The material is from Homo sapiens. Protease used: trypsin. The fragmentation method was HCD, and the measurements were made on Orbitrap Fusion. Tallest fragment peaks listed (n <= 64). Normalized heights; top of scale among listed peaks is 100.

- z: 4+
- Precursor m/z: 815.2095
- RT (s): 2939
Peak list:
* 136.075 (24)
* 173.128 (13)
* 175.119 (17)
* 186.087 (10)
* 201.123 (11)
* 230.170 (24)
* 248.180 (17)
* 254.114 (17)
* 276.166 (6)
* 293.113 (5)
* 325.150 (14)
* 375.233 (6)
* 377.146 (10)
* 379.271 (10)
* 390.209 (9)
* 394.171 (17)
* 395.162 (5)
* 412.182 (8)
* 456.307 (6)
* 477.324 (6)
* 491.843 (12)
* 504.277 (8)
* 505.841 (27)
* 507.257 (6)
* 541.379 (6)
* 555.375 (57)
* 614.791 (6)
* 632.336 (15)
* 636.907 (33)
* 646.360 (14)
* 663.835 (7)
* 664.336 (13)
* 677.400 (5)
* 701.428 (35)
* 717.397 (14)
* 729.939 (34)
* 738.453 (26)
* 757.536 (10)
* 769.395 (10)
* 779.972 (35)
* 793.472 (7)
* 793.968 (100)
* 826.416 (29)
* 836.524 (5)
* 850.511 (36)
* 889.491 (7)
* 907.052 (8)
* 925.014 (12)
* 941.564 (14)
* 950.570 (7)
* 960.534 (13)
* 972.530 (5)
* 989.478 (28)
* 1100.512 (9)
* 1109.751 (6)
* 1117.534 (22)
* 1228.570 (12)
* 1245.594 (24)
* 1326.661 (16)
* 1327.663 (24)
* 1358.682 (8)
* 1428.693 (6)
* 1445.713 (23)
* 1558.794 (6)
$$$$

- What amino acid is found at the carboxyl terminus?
  R = arginine.

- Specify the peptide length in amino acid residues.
  25 amino acid residues.

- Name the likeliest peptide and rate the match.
  (tmt)-GLK(tmt)PGVVYEGQLISIQQYGHQEVTR
Reliability: confident, 99%

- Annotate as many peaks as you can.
  imm(Y)	136.075
int. IS-CO	173.128
y1	175.119
int. GQ	186.087
int. IS	201.123
cleaved tag	230.170
y2	276.166
int. YE	293.113
y3	375.233
b3^2	379.271
b5^2	456.307
y4	504.277
b6^2	505.841
b7^2	555.375
y10-NH3^2	614.791
y5	632.336
b8^2	636.907
b9^2	701.428
b10^2	729.939
b3	757.536
y6	769.395
b11^2	793.968
y7	826.416
b12^2	850.511
b13^2	907.052
b14-H2O^2	941.564
b14^2	950.570
y8	989.478
y9-NH3	1100.512
b7	1109.751
y9	1117.534
y10-NH3	1228.570
y10	1245.594
y11	1358.682
y12-NH3	1428.693
y12	1445.713
y13	1558.794

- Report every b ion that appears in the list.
  b3, b5, b6, b7, b8, b9, b10, b11, b12, b13 and b14.

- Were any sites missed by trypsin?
  No, none.

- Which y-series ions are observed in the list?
  y1, y2, y3, y4, y5, y6, y7, y8, y9, y10, y11, y12 and y13.